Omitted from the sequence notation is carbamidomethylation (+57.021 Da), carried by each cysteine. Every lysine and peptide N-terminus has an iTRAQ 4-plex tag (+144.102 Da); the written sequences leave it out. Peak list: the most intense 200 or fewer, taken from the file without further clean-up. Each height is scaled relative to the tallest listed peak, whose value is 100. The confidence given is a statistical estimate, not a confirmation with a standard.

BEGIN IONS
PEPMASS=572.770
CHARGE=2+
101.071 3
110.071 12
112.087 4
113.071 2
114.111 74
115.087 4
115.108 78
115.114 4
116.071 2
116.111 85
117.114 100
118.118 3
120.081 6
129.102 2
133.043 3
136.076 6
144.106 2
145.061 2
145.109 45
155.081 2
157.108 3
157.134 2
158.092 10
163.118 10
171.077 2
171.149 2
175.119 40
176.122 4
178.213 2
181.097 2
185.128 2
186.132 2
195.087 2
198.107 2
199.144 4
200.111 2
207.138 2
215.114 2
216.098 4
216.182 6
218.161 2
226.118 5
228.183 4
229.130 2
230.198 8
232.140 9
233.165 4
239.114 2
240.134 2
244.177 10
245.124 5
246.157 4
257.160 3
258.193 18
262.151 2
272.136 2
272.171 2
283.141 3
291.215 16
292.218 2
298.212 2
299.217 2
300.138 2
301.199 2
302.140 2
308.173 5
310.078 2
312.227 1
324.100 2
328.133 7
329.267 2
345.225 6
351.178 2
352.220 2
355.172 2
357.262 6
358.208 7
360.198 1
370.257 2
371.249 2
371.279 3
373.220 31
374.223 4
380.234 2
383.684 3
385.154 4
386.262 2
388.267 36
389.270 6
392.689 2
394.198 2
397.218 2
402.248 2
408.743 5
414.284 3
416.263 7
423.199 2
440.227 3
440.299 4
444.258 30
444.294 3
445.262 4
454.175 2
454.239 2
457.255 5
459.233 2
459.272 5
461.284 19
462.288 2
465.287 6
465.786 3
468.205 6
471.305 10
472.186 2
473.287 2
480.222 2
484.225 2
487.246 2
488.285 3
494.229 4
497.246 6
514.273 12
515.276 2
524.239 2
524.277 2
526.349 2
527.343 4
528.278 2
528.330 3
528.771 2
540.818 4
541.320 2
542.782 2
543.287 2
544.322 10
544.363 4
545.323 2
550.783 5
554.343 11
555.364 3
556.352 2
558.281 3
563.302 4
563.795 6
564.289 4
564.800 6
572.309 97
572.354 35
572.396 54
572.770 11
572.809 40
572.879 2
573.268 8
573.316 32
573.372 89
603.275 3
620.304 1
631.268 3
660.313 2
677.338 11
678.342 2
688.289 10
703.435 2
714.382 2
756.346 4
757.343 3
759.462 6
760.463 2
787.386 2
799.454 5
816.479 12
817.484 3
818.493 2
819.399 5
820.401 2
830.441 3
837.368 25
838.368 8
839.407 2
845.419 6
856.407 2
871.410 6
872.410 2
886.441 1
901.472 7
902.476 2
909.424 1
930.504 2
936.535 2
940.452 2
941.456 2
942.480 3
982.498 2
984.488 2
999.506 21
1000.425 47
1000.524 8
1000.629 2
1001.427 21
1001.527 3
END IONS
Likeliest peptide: YCYGPQGR (0.99)
Mods: only the fixed ones; Elemental formula: C47[13C]3H73N14[15N]O14S; Monoisotopic mass: 1143.5253 Da; Share of listed intensity explained: 36%; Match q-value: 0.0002; Source protein: Peptidyl-prolyl cis-trans isomerase FKBP8 (Fkbp8, O35465); Order not shown by the fragments: none
Fragment annotation: 101.071 = immonium Q | 112.087 = immonium R-17 | 114.111 = tag reporter | 115.108 = tag reporter | 115.114 = tag reporter | 116.111 = tag reporter | 117.114 = tag reporter | 118.118 = tag reporter isotope | 133.043 = immonium C(cam) | 136.076 = immonium Y | 145.109 = intact tag | 157.108 = y1-18 | 158.092 = y1-17 | 175.119 = y1 | 176.122 = y1 isotope | 215.114 = y2-17 | 229.130 = y4^2 | 232.140 = y2 | 308.173 = b1 | 360.198 = y3 | 440.227 = y4-17 | 457.255 = y4 | 468.205 = b2 | 497.246 = y5-17 | 514.273 = y5 | 515.276 = y5 isotope | 572.770 = precursor^2 | 573.268 = precursor^2 isotope | 603.275 = a3 | 631.268 = b3 | 660.313 = y6-17 | 677.338 = y6 | 678.342 = y6 isotope | 688.289 = b4 | 837.368 = y7 | 838.368 = y7 isotope

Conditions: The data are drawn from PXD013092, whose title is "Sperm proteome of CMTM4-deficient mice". The sample was sourced from Mus musculus. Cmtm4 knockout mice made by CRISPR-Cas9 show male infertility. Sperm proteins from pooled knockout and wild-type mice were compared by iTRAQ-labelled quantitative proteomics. Sample conditions: material: sperm; itraq mix: Cmtm4 knockout and wild type. Digestion of the proteins employed trypsin. Spectra from Q Exactive.